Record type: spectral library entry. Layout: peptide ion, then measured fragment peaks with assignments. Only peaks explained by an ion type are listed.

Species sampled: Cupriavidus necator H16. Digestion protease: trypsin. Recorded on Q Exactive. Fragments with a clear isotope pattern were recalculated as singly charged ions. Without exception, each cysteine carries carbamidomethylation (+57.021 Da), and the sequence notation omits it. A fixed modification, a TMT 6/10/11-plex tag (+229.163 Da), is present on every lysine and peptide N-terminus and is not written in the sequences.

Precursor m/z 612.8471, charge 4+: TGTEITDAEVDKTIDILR
102.056 / 13 imm. E
158.093 / 4 y1-NH3+
159.077 / 5 internal GT
175.120 / 26 y1+
187.072 / 5 internal DA
187.109 / 6 internal VD-CO
197.130 / 6 internal IT-H2O
201.088 / 6 internal AE
201.124 / 4 internal EV-CO
215.104 / 3 internal VD
215.140 / 4 internal IT
217.083 / 10 internal TD
229.120 / 4 internal EV
230.171 / 32 cleaved tag
271.178 / 4 y2-NH3+
288.121 / 4 internal GTE
288.205 / 3 y2+
388.241 / 5 b2+
401.289 / 25 y3+
461.294 / 4 a3+
471.278 / 8 b3-H2O+
489.289 / 16 b3+
516.316 / 8 y4+
590.336 / 19 a4+
600.320 / 9 b4-H2O+
618.331 / 100 b4+
629.398 / 4 y5+
687.426 / 5 internal DKTI
703.420 / 7 a5+
730.451 / 4 y6+
731.414 / 25 b5+
814.455 / 10 b6-H2O+
832.464 / 12 b6+
929.478 / 4 b7-H2O+
947.490 / 10 b7+
1087.708 / 32 y7+
1202.734 / 26 y8+
1301.802 / 37 y9+
1412.835 / 5 y10-H2O+
1430.843 / 29 y10+
1501.881 / 39 y11+
1616.908 / 29 y12+
1699.952 / 4 y13-H2O+
1717.955 / 28 y13+
ID confidence: firm, 99%

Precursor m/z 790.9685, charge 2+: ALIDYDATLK
136.077 / 8 imm. Y
230.172 / 64 cleaved tag
273.214 / 16 a1+
301.209 / 36 b1+
376.278 / 33 y1+
386.299 / 8 a2+
414.294 / 37 b2+
489.362 / 12 y2+
499.383 / 3 a3+
527.378 / 13 b3+
590.410 / 8 y3+
642.404 / 34 b4+
661.447 / 26 y4+
776.475 / 8 y5+
805.469 / 6 b5+
920.496 / 24 b6+
939.539 / 17 y6+
991.532 / 8 b7+
1054.566 / 12 y7+
1074.570 / 4 b8-H2O+
1092.583 / 8 b8+
1167.649 / 8 y8+
1187.653 / 3 b9-H2O+
1205.665 / 3 b9+
1280.733 / 7 y9+
1580.938 / 100 precursor+
ID confidence: firm, 99%

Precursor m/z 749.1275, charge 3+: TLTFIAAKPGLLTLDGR
112.088 / 5 imm. R-NH3
120.082 / 15 imm. F
158.093 / 8 y1-NH3+
175.120 / 31 y1+
215.115 / 4 y2-NH3+
230.172 / 67 cleaved tag
232.142 / 59 y2+
303.225 / 5 a1+
331.220 / 11 b1+
444.305 / 9 b2+
500.343 / 3 internal AAK
545.352 / 8 b3+
692.422 / 13 b4+
786.510 / 3 b11++
805.504 / 10 b5+
876.542 / 7 b6+
941.545 / 26 y9+
947.580 / 6 b7+
1276.847 / 7 a8+
1304.840 / 33 b8+
1685.079 / 4 b12+
1802.076 / 4 y15+
2014.241 / 16 b15+
2245.381 / 100 precursor+
ID confidence: firm, 99%

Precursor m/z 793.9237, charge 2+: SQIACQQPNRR
101.072 / 2 imm. Q
112.088 / 4 imm. R-NH3
157.109 / 1 y1-H2O+
158.094 / 2 y1-NH3+
175.120 / 30 y1+
230.172 / 12 cleaved tag
289.210 / 2 a1+
317.204 / 4 b1+
331.222 / 2 y2+
368.205 / 1 internal PNR
417.269 / 2 a2+
445.263 / 8 b2+
525.294 / 2 y4-NH3+
530.354 / 3 a3+
558.347 / 6 b3+
629.384 / 4 b4+
761.421 / 2 a5+
784.919 / 3 precursor-H2O++
789.414 / 2 b5+
917.473 / 3 b6+
941.441 / 1 y7-NH3+
1012.477 / 2 y8-NH3+
1017.537 / 1 a7+
1045.534 / 8 b7+
1256.622 / 1 b9+
1384.735 / 1 a10+
1412.732 / 5 b10+
1586.846 / 100 precursor+
ID confidence: firm, 99%

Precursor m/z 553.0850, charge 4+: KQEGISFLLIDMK
102.056 / 6 imm. E
104.054 / 26 imm. M
120.082 / 46 imm. F
201.125 / 3 internal IS
229.120 / 3 internal ID
230.172 / 18 cleaved tag
358.247 / 2 b2++
376.278 / 34 y1+
622.346 / 46 y3+
735.430 / 13 y4+
844.534 / 6 b3+
901.556 / 13 b4+
1073.678 / 13 a6+
1083.661 / 29 b6-H2O+
1101.673 / 85 b6+
1220.747 / 42 a7+
1230.731 / 28 b7-H2O+
1248.741 / 100 b7+
1333.832 / 11 a8+
1361.825 / 66 b8+
1474.908 / 9 b9+
ID confidence: firm, 99%

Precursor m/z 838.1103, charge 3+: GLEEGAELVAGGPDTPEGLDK
102.056 / 10 imm. E
155.082 / 7 internal GP
185.093 / 5 internal PD-CO
185.166 / 21 internal LV-CO
199.109 / 9 internal TP
213.088 / 21 internal PD
213.161 / 9 internal LV
217.083 / 5 internal DT
227.103 / 5 internal PE
230.172 / 45 cleaved tag
270.110 / 12 internal GPD
284.126 / 7 internal PEG
286.140 / 6 internal GLD
314.134 / 11 internal PDT
376.278 / 59 y1+
400.277 / 5 b2+
491.305 / 18 y2+
529.320 / 11 b3+
604.390 / 7 y3+
658.364 / 12 b4+
661.411 / 33 y4+
715.385 / 26 b5+
786.422 / 36 b6+
790.452 / 11 y5+
887.508 / 85 y6+
915.465 / 100 b7+
988.553 / 13 y7+
1000.550 / 6 a8+
1028.549 / 48 b8+
1127.619 / 22 b9+
1198.655 / 14 b10+
1200.633 / 15 y9+
1255.667 / 8 b11+
1257.653 / 6 y10+
1312.699 / 8 b12+
1314.677 / 6 y11+
ID confidence: firm, 99%